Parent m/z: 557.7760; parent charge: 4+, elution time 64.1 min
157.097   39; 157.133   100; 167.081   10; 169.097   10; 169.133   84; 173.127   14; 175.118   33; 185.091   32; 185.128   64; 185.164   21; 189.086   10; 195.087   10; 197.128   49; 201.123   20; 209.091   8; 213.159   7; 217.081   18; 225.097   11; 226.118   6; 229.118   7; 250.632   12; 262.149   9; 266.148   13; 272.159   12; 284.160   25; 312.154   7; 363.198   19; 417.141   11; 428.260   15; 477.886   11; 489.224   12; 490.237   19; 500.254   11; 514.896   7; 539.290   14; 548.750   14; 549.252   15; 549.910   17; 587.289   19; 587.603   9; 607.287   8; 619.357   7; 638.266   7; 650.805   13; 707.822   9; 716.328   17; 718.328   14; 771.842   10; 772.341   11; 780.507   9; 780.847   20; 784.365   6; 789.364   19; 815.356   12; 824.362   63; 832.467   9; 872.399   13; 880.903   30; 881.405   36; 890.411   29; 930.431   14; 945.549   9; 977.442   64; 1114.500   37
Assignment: ALSPVLSEMSVHSTAMSHTSR
Posterior probability: 99%
Modified residues: none; Molecular formula: C92H154N28O32S2; Monoisotopic mass: 2227.0725 Da; Intensity explained: 87%; Protein: Neurofilament protein (NF220, Q25388); Position in protein: 758-778; Order not fixed by the main ion series: A1-L2
What each peak is: 157.13: a2, 169.13: int. PV-CO, 185.13: b2, 977.44: y9, 824.36: y15^2, 197.13: int. PV, 157.10: int. SP-CO, 1114.50: y10, 881.41: y16^2 M+1, 175.12: y1, 185.09: int. SP, 880.90: y16^2, 890.41: y8, 284.16: int. SPV, 185.16: int. VL-CO, 201.12: int. LS, 780.85: y14^2, 363.20: y3, 587.29: y5, 789.36: y7, 217.08: int. SE, 716.33: y13^2, 549.91: y15^3, 549.25: y10-H2O^2 M+1, 548.75: y10-H2O^2, 718.33: y6, 930.43: y17^2, 173.13: int. LS-CO, 872.40: y8-H2O, 266.15: int. SPV-H2O, 650.81: y12^2, 489.22: y9^2, 815.36: y15-H2O^2, 272.16: b3, 250.63: y4^2, 225.10: int. HS, 500.25: y4, 772.34: y7-NH3, 477.89: y13^3, 167.08: int. SP-H2O, 189.09: int. ST, 771.84: y14-H2O^2, 587.60: y16^3, 262.15: y2, 607.29: y11^2, 213.16: int. VL

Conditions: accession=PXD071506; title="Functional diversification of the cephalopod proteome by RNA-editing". The study's record names Homo sapiens and Doryteuthis pealeii. Proteins were cut into peptides with trypsin. Fragmentation: HCD; instrument: Orbitrap Exploris 480.